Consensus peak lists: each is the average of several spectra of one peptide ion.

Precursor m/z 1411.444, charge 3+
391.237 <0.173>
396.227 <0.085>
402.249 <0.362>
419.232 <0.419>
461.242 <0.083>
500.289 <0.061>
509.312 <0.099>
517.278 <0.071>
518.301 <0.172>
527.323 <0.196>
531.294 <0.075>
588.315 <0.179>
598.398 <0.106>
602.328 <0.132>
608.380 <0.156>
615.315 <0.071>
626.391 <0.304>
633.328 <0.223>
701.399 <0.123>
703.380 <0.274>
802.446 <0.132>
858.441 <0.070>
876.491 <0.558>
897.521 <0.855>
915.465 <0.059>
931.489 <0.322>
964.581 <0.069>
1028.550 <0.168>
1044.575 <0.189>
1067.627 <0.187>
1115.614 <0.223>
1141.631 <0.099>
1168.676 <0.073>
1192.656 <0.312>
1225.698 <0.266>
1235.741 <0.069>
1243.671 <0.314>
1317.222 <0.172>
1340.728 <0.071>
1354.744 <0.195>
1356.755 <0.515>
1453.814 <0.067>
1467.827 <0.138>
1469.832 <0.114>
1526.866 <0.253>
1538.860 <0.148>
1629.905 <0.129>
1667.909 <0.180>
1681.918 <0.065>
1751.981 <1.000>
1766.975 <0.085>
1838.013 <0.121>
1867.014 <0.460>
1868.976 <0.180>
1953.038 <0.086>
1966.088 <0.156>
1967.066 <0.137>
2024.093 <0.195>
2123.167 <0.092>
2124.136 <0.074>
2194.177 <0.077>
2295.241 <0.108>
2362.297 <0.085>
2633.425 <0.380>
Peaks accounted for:
* 1340.728 = y42 3+
* 527.323 = b6
* 626.391 = b7 +V
* 964.581 = b10 +PQI
* 1235.741 = b13 +TAV
* 2362.297 = b25
* 1966.088 = y20-H2O
* 2024.093 = y21-NH3
* 509.312 = b6-H2O
* 608.380 = b7-H2O
* 598.398 = a7
* 1967.066 = y20-H2O isotope
Candidates, best first:
1) IVTGVGVPQITAVADAVEALEGTGIPVIADGGIRFSGDIAKAIA (low, 60%)

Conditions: Sample origin: Escherichia coli. Frag. method: HCD.